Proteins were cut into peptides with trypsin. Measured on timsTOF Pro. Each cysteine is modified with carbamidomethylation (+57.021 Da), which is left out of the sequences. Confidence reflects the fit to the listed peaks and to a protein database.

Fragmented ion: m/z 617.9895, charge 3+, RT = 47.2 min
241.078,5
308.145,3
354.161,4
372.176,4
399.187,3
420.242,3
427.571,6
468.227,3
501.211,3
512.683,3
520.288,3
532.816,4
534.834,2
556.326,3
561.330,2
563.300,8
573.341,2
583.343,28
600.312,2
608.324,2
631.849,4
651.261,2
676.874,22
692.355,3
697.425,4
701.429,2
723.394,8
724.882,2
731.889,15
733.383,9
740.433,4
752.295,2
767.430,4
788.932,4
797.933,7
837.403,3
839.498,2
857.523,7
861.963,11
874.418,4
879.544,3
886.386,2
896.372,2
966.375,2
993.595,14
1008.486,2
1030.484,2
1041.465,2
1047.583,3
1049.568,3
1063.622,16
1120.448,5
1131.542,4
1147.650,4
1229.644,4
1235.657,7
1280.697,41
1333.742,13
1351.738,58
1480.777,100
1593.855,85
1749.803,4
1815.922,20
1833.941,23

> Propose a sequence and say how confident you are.
EELEADTAHVLALRER
Posterior probability: 0.99
Lower-ranked matches: none

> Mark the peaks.
573.341 -> y4, 993.595 -> y8, 532.816 -> y9++, 583.343 -> y10++, 1280.697 -> y11, 1351.738 -> y12, 1480.777 -> y13, 1593.855 -> y14, 861.963 -> y15++, 372.176 -> b3, 501.211 -> b4, 556.326 -> y4-NH3, 740.433 -> y6-NH3, 839.498 -> y7-NH3, 1047.583 -> y9-NH3, 1147.650 -> y10-H2O, 631.849 -> y11-H2O++, 1333.742 -> y12-H2O, 731.889 -> y13-H2O++, 788.932 -> y14-NH3++, 241.078 -> b2-H2O, 354.161 -> b3-H2O

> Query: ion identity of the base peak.
You are looking at y13 at m/z 1480.777, which corresponds to the last 13 residues (EADTAHVLALRER), charge 1+.